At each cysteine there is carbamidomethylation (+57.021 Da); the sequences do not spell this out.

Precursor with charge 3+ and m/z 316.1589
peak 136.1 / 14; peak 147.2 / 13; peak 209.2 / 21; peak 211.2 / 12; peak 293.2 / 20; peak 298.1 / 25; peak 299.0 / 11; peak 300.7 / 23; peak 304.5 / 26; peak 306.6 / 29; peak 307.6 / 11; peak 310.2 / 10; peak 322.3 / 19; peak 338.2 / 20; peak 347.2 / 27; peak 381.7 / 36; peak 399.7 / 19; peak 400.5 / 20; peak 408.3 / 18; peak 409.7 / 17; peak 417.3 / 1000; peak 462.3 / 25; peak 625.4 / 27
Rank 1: IAHYDAEK (99%)
Modifications: none
Theoretical neutral mass: 945.4556 Da
Error: -0.8 ppm
Share of listed intensity explained: 82%
Backbone bonds with an ion: 6 of 7
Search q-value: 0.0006
Stretches of unproven order: A6-E7
Peak identities: 136.1 imm(Y); 147.2 y1; 300.7 b5++; 322.3 b3; 347.2 y3; 381.7 y6++; 417.3 y7++; 462.3 y4; 625.4 y5

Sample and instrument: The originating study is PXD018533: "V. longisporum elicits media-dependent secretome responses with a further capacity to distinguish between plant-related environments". The sample analysed here came from Verticillium longisporum. Recorded for this sample: strain: Vl43; material: culture supernatant (exoproteome); medium: simulated xylem medium; time: 4 days in test medium after 4 days pre-culture. Proteolysis: trypsin. Which instrument and fragmentation? LTQ Orbitrap Velos and CID. The fragment scans are low resolution (about ±0.5 m/z).